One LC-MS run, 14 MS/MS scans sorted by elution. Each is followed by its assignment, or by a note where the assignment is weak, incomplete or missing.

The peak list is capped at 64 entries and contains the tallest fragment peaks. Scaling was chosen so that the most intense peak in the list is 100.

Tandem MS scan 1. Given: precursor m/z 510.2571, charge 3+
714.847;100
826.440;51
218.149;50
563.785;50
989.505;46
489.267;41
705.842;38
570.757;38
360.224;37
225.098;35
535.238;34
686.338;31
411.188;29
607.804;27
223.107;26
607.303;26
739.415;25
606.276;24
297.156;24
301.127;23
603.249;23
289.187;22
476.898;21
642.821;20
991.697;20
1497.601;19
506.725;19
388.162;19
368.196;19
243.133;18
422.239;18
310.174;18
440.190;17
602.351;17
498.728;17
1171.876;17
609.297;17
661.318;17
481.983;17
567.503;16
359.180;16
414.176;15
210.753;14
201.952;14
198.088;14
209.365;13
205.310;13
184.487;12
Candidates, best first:
- VGSASHYSHLEAAAK picked at isotope +1 - 99%
Calculated mass: 1526.7478 Da
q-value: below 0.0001
What each peak is:
714.85: y14^2
826.44: y8
218.15: y2
563.79: y10^2
989.51: y9
489.27: y5
705.84: y14-H2O^2
360.22: y4
225.10: internal-SH
686.34: y13^2
607.80: y11^2+i
607.30: y11^2
739.42: y7
297.16: b4-H2O
301.13: internal-HY
289.19: y3
476.90: y14^3
642.82: y12^2
388.16: internal-SHY
243.13: internal-LE
602.35: y6

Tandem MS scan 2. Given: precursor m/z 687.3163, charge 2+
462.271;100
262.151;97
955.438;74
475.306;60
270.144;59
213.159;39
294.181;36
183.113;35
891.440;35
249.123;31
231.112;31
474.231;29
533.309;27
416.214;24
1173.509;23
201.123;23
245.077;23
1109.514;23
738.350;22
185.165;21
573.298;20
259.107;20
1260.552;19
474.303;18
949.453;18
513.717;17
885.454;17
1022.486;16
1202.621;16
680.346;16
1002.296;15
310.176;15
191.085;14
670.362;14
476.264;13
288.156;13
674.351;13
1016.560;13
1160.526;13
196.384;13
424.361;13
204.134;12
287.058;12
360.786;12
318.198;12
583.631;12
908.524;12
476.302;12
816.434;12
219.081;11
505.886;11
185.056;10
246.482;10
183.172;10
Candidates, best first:
- ISSMGSMM(+15.99)APAFK - 90%
- ISSMGSM(+15.99)MAPAFK - 5%
The peaks do not settle the modification site.
Calculated mass: 1372.6189 Da
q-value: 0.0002
What each peak is (top candidate):
462.27: y4
955.44: y9
270.14: b3-H2O
294.18: y2
183.11: b2-H2O
891.44: y9-CH4SO
533.31: y5
1173.51: y11
201.12: b2
1109.51: y11-CH4SO
1260.55: y12
1022.49: y10-CH4SO
680.35: y6
288.16: b3

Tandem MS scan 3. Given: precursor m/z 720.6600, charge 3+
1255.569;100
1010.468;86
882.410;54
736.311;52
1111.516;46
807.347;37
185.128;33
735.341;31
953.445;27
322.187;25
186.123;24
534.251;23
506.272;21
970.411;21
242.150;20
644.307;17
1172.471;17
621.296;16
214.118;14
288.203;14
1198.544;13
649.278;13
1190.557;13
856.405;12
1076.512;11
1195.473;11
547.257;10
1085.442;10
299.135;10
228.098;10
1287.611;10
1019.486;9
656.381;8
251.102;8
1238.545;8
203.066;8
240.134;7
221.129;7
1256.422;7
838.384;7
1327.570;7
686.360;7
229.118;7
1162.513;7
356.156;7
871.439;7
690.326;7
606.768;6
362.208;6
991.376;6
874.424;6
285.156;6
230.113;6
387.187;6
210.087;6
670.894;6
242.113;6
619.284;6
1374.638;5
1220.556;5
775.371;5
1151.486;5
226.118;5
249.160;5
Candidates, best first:
- LGSIEDGTTLSDYASDETER picked at isotope +1 - 90%
Calculated mass: 2157.9550 Da
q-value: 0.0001
What each peak is:
736.31: y6
807.35: y7
534.25: y4
970.41: y8
1172.47: y10
649.28: y5
856.41: b9-H2O
1085.44: y9
240.13: b3-H2O
874.42: b9

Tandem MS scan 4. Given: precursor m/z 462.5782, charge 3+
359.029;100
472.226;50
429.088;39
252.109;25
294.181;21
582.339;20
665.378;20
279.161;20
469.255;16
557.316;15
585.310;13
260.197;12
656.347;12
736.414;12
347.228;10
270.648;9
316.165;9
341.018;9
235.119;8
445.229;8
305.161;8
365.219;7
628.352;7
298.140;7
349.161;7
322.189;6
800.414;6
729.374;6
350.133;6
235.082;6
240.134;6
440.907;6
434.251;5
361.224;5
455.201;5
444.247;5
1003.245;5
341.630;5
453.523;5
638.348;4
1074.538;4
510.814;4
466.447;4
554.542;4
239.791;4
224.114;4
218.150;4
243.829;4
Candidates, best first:
- SRNNIAM(+15.99)LFFR picked at isotope +1 - 99%
Calculated mass: 1383.7081 Da
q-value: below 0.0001
What each peak is:
472.23: b4
582.34: y4
665.38: y5-CH4SO
469.26: y3
557.32: a5
585.31: b5
656.35: b6
736.41: y6-CH4SO
305.16: y2-NH3
628.35: a6
322.19: y2
800.41: y6
729.37: y5
440.91: precursor-CH4SO^3
455.20: b4-NH3

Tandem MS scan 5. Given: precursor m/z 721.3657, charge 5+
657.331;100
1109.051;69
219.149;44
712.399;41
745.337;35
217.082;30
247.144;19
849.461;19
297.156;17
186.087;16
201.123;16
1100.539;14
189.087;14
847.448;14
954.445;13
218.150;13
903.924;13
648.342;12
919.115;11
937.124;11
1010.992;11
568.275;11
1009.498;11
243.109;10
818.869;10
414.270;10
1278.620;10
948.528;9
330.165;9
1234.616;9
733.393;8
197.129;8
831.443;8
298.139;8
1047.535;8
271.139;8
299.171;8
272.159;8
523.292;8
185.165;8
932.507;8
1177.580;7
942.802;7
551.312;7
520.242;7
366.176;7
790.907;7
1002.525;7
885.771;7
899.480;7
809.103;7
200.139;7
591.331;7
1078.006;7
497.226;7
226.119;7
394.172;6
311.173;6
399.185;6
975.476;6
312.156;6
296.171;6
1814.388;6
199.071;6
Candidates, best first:
- FVSELSLATVSNHPVLTGIFPSHEAREDEYTR picked at isotope +1 - 90%
Calculated mass: 3600.7849 Da
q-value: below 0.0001
What each peak is:
1109.05: y19^2
219.15: a2
745.34: y12^2
247.14: b2
1100.54: y19-NH3^2
847.45: b8
954.45: y16^2
903.92: y15^2
919.12: y24^3
1010.99: y17^2
568.28: y4
1009.50: y27^3
818.87: y13^2
330.17: internal-SEL
1234.62: y21^2
272.16: internal-SLA
1177.58: y20^2
942.80: y25^3
520.24: y8^2
497.23: y12^3
312.16: internal-SEL-H2O

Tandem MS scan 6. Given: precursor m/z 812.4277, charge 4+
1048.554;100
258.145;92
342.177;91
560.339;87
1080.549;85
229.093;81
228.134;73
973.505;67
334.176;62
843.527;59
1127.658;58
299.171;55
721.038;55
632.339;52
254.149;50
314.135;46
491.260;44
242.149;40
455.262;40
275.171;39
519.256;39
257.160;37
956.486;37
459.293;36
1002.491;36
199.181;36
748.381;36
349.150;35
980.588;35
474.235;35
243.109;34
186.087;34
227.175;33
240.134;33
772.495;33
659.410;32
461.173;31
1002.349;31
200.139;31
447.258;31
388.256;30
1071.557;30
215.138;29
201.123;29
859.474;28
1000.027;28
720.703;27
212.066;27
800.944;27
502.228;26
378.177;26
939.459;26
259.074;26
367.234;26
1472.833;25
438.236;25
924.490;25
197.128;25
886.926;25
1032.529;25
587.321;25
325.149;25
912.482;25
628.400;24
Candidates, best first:
- IGQGYLINNLPSEM(+15.99)VEESKFHALVTALQK picked at isotope +1 - 98%
Calculated mass: 3244.6802 Da
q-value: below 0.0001
What each peak is:
1048.55: y19-CH4SO^2
258.15: y2-NH3
342.18: internal-INN
560.34: y5
1080.55: y19^2
973.51: b9
334.18: internal-GYL
843.53: y8
1127.66: y10
299.17: b3
721.04: y19^3+i
632.34: b6
314.14: internal-PSE
491.26: a5
455.26: internal-LINN
275.17: y2
519.26: b5
257.16: y2-H2O
956.49: b9-NH3
459.29: y4
349.15: internal-QGY
980.59: y9
243.11: internal-GQG
772.50: y7
659.41: y6
461.17: internal-PSEM(+15.99)
447.26: internal-GYLI
388.26: y3
1071.56: y19-H2O^2
859.47: b8
720.70: y19^3
800.94: y14^2
502.23: b5-NH3

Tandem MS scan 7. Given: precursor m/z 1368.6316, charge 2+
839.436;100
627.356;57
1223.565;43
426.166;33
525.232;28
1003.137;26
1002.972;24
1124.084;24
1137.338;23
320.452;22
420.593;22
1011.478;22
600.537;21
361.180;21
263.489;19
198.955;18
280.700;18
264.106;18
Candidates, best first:
- YDFVVLFDVQDGNPN(+0.98)GDPDAGNLPR picked at isotope +1 - 90%
Calculated mass: 2734.2511 Da
What each peak is:
839.44: y8
627.36: y6
1223.57: y12
426.17: b3
525.23: b4
1011.48: y10

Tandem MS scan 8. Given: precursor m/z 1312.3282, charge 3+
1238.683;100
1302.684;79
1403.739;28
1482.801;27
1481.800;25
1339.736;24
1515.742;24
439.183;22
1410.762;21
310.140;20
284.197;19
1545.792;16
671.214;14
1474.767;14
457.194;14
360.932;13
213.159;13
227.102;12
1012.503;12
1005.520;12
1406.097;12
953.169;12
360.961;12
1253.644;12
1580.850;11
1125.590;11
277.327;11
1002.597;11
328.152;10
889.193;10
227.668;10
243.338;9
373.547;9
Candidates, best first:
- IVAITDNNGNLQFDPETEVFAVAATPTVQTGM(+15.99)AGVGLR picked at isotope +2 - 90%
Calculated mass: 3931.9626 Da
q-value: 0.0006
What each peak is:
1238.68: y13-CH4SO
1302.68: y13
1403.74: y14
1482.80: y16-CH4SO+i
1481.80: y16-CH4SO
1339.74: y14-CH4SO
1515.74: b14
1410.76: y15-CH4SO
310.14: internal-PET-H2O
284.20: b3
1545.79: y16
1474.77: y15
457.19: internal-PETE
213.16: b2
1012.50: b10
1005.52: y10
1253.64: b12
1125.59: b11
328.15: internal-PET

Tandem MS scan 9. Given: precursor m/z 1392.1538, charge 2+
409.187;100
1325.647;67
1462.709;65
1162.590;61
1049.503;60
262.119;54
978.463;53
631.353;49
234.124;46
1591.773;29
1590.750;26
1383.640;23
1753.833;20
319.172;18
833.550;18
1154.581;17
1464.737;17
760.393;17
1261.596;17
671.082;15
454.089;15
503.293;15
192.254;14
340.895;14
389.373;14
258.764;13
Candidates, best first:
- NFFLAGDYTYQHYLASMEGAALSGR picked at isotope +1 - 99%
Calculated mass: 2781.2857 Da
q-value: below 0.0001
What each peak is:
409.19: b3
1325.65: y13
1462.71: y14
1162.59: y12
1049.50: y11
262.12: b2
978.46: y10
631.35: y7
234.12: a2
1753.83: y16
319.17: y3
760.39: y8
503.29: y5

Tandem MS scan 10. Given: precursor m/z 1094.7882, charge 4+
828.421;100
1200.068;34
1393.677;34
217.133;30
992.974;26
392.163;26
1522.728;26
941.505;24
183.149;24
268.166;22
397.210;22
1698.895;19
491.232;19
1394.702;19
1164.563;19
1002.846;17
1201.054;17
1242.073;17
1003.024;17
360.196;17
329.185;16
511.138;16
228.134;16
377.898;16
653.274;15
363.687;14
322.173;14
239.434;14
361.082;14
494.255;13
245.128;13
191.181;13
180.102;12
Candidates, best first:
- QVTIGDVTYPLGEPFM(+15.99)VLATQNPVEHEGTYMLPEAQLDR picked at isotope +1 - 55%
What each peak is:
828.42: y7
1200.07: y21^2
1393.68: y12
217.13: internal-PF-CO
992.97: y17^2
392.16: internal-PFM(+15.99)
1522.73: y13
941.51: y8
268.17: internal-PLG
397.21: internal-PLGE
491.23: internal-PFM(+15.99)V
360.20: internal-M(+15.99)VL
329.19: b3
228.13: b2
245.13: internal-PF

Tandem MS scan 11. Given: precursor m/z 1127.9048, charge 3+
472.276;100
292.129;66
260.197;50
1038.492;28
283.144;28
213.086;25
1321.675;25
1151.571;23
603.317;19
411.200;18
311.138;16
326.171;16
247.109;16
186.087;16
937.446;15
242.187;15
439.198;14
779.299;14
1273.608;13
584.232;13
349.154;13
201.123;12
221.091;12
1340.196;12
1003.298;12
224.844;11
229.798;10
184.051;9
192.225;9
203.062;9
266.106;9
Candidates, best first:
- AGYFYTNFLNSIGQIKNQGIITGNYMPDLK picked at isotope +1 - 65%
- AGYFYTN(+0.98)FLNSIGQIKNQGIITGNYMPDLK - 10%
- AGYFYTNFLN(+0.98)SIGQIKNQGIITGNYMPDLK - 5%
- AGYFYTNFLNSIGQIKN(+0.98)QGIITGNYMPDLK - 5%
Deamidation and a 13C precursor both add about 1 Da.
What each peak is (top candidate):
472.28: y4
292.13: b3
260.20: y2
1038.49: y9
283.14: internal-YF-CO
213.09: internal-PD
1321.68: y12
1151.57: y10
603.32: y5
411.20: a4
311.14: internal-YF
326.17: internal-PDL
186.09: internal-GQ
937.45: y8
242.19: y2-H2O
439.20: b4
201.12: internal-SI
221.09: internal-GY

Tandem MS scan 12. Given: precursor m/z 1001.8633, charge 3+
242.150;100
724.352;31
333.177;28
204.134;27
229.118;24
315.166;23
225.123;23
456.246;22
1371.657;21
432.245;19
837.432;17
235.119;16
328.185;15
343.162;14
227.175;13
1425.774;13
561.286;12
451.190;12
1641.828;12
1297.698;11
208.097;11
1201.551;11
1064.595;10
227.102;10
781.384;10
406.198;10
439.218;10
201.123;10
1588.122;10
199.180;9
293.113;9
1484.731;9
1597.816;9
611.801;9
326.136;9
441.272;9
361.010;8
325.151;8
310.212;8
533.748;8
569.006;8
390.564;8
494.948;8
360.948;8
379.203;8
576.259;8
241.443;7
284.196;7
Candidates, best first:
- LQVDILGLSTSPHTN(+0.98)GAYALILYEVEGK picked at isotope +1 - 90%
Calculated mass: 3001.5648 Da
What each peak is:
242.15: b2
724.35: y6
333.18: y3
204.13: y2
229.12: internal-DI
315.17: y3-H2O
225.12: b2-NH3
456.25: b4
432.25: y4
837.43: y7
235.12: internal-PH
328.19: internal-VDI
343.16: internal-QVD
227.18: internal-IL
1425.77: y13
561.29: y5
451.19: internal-PHTN(+0.98)
1641.83: y15
1297.70: y11
406.20: internal-LYE
439.22: b4-NH3
201.12: internal-LS
199.18: internal-IL-CO
293.11: internal-YE
441.27: internal-VDIL
284.20: internal-ILG

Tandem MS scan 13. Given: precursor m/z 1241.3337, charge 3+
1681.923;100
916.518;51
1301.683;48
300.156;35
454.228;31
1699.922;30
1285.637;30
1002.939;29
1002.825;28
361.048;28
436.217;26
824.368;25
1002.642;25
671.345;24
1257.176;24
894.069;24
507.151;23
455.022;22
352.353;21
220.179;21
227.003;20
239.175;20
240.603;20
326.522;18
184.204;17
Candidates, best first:
- LGEAVATIPENLAGIAGSLFDPLGINVGDLSDRGAVAK picked at isotope +1 - 60%
What each peak is:
1681.92: y17
916.52: y9
1301.68: y13
300.16: b3
454.23: internal-IPEN
1257.18: y26^2

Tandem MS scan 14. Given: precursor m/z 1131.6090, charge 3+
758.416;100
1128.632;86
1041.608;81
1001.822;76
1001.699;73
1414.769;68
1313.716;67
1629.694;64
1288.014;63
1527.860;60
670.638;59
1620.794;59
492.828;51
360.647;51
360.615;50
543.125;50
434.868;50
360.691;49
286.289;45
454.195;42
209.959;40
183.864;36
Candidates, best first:
- ELDFTDRLTFLAESLLLTGQSAIVGGLEVAGR picked at isotope +1 - 60%
What each peak is:
758.42: y8
1128.63: y12
1041.61: y11
1414.77: y15
1313.72: y14
1527.86: y16
1620.79: b14-H2O

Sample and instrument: Sample organism: Chlorobaculum tepidum TLS. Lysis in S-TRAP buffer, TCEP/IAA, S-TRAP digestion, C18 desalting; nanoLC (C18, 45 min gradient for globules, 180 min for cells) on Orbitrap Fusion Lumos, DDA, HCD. The sample: material: whole cell lysate; time: 40 hours post incubation. Protein digestion was performed with trypsin. Fragmented by HCD.